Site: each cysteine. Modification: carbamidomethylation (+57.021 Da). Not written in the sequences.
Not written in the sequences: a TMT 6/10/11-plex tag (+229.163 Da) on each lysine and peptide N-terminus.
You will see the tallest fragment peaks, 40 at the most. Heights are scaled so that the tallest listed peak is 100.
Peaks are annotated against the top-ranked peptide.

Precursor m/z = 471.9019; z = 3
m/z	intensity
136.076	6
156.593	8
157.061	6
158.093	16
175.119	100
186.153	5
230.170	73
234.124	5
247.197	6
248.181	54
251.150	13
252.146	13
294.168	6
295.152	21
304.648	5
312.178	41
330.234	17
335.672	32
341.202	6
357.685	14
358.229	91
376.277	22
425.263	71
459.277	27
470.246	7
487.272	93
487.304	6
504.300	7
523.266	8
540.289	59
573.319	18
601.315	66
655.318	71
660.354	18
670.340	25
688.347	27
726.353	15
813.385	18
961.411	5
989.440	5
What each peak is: y2 2+ = 156.593, y1-NH3 = 158.093, y1 = 175.119, intact tag = 230.170, internal LH = 251.150, y2-H2O = 294.168, y2-NH3 = 295.152, y2 = 312.178, a1 = 330.234, b1 = 358.229, y3 = 425.263, a2 = 459.277, b2-NH3 = 470.246, b2 = 487.272, y4-NH3 = 523.266, y4 = 540.289, a3 = 573.319, b3 = 601.315, y5 = 655.318, a4 = 660.354, b4-H2O = 670.340, b4 = 688.347, y6 = 726.353, y7 = 813.385, b7 = 989.440
Putative peptide: QENSADDLHR
Assignment confidence: very high, 99%
PTMs: only the fixed ones
Calculated monoisotopic mass: 1412.6847 Da
Error: -0.6 ppm
Intensity explained: 83%
Cleavages seen: 9 of 9
Order not shown by the fragments: none

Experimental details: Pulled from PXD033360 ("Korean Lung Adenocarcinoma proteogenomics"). Sample species: Homo sapiens. Conditions of this sample: material: lung tissue; clinical group: never-smoker lung adenocarcinoma without EGFR or ALK alteration; extract: tryptic peptides, high-pH reversed-phase fraction, global proteome; fraction: 19. Digestion protease: trypsin. Peptides were fragmented with HCD and the spectra were recorded on Q Exactive.